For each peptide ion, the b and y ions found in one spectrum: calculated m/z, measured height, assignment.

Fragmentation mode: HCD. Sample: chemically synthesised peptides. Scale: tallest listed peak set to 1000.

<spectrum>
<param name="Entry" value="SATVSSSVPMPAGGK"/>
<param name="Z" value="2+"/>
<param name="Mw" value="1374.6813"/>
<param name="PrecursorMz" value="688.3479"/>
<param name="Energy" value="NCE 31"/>
<MZ>147.113 159.076 204.134 260.124 332.193 429.246 560.286 657.339 719.357 756.407 816.410 930.471 947.450 1017.503 1116.572</MZ>
<height>236 362 34 523 72 1000 199 857 19 174 13 182 89 283 86</height>
<ion>"y1" "b2" "y2" "b3" "y4" "y5" "y6" "y7" "b8" "y8" "b9" "y10" "b10" "y11" "y12"</ion>
</spectrum>

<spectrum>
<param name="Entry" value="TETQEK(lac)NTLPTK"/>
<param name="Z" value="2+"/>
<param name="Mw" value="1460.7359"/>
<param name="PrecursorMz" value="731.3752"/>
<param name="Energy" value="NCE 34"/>
<MZ>147.113 231.098 248.160 332.145 345.213 458.297 460.204 559.272 559.345 565.806 589.246 616.330 673.388 789.362 873.504 903.405 1002.547 1004.453 1117.537 1130.605 1231.653 1360.695</MZ>
<height>147 357 135 50 1000 116 19 30 71 8 31 9 136 18 199 7 269 13 5 100 193 9</height>
<ion>"y1" "b2" "y2" "b3" "y3" "y4" "b4" "b9^2" "y5" "y9^2" "b5" "y10^2" "y6" "b6" "y7" "b7" "y8" "b8" "b9" "y9" "y10" "y11"</ion>
</spectrum>

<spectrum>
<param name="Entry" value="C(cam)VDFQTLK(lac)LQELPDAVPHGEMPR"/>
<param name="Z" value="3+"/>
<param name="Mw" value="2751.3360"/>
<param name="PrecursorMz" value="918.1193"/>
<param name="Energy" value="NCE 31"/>
<MZ>175.119 272.172 295.142 403.212 412.198 461.732 497.250 532.255 589.276 603.290 653.329 659.832 724.354 726.335 823.388 844.925 864.392 915.951 922.456 944.983 993.493 1052.049 1108.520 1111.052 1175.573 1205.573 1318.657 1434.693 1447.700 1688.842 1888.959</MZ>
<height>268 135 34 257 254 14 199 9 12 59 38 80 32 55 966 40 143 9 28 43 78 159 116 7 58 1000 221 19 17 8 42</height>
<ion>"y1" "y2" "y5^2" "y3" "y7^2" "y8^2" "y9^2" "y4" "y5" "y11^2" "b10^2" "y12^2" "y13^2" "y6" "y7" "y15^2" "b7" "b15^2" "y8" "y16^2" "y9" "y18^2" "y10" "b19^2" "b20^2" "y11" "y12" "b11" "y13" "y15" "y16"</ion>
</spectrum>

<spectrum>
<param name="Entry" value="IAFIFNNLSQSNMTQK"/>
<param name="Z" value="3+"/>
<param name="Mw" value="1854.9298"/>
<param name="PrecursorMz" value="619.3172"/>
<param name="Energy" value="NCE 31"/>
<MZ>138.089 147.113 185.128 275.171 332.197 376.219 445.281 507.260 575.780 592.349 621.302 708.334 762.877 820.435 836.393 923.425 933.519 1036.509 1264.595 1411.663</MZ>
<height>15 457 813 340 684 430 135 105 31 186 248 953 45 234 529 1000 161 50 11 54</height>
<ion>"y2^2" "y1" "b2" "y2" "b3" "y3" "b4" "y4" "y10^2" "b5" "y5" "y6" "y13^2" "b7" "y7" "y8" "b8" "y9" "y11" "y12"</ion>
</spectrum>

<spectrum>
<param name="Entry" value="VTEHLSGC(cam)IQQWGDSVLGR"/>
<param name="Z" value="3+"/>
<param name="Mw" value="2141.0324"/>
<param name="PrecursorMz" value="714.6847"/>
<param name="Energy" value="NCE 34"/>
<MZ>175.119 201.123 232.140 330.166 345.224 442.700 444.293 467.225 531.325 580.309 646.352 667.341 703.373 724.362 884.393 889.453 997.477 1017.511 1125.536 1145.570 1253.594</MZ>
<height>325 109 152 42 143 59 52 174 383 197 192 91 1000 81 561 645 223 322 194 66 123</height>
<ion>"y1" "b2" "y2" "b3" "y3" "b8^2" "y4" "b4" "y5" "b5" "y6" "b6" "y7" "b7" "b8" "y8" "b9" "y9" "b10" "y10" "b11"</ion>
</spectrum>

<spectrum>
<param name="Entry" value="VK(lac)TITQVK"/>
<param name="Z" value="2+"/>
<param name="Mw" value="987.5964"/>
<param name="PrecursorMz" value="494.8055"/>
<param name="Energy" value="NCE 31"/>
<MZ>147.113 246.181 300.192 374.240 401.239 445.271 475.287 514.324 588.372 615.371 689.419 743.430 889.535</MZ>
<height>146 117 393 65 95 171 214 13 180 8 1000 27 235</height>
<ion>"y1" "y2" "b2" "y3" "b3" "y7^2" "y4" "b4" "y5" "b5" "y6" "b6" "y7"</ion>
</spectrum>

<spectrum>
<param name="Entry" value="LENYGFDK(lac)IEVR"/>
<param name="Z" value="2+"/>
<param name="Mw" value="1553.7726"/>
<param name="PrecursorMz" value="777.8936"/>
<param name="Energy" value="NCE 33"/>
<MZ>175.119 243.134 274.187 357.177 403.230 516.314 520.240 716.430 831.457 978.525 1035.547 1198.610 1312.653 1441.696</MZ>
<height>604 581 195 287 228 107 50 265 304 252 1000 357 365 60</height>
<ion>"y1" "b2" "y2" "b3" "y3" "y4" "b4" "y5" "y6" "y7" "y8" "y9" "y10" "y11"</ion>
</spectrum>

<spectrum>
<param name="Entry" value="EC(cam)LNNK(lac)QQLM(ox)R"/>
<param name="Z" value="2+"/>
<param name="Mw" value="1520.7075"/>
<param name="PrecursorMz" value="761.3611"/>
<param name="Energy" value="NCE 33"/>
<MZ>175.119 322.154 435.238 563.297 691.356 891.472 1005.515 1119.557 1232.642</MZ>
<height>841 768 738 829 1000 593 746 880 355</height>
<ion>"y1" "y2" "y3" "y4" "y5" "y6" "y7" "y8" "y9"</ion>
</spectrum>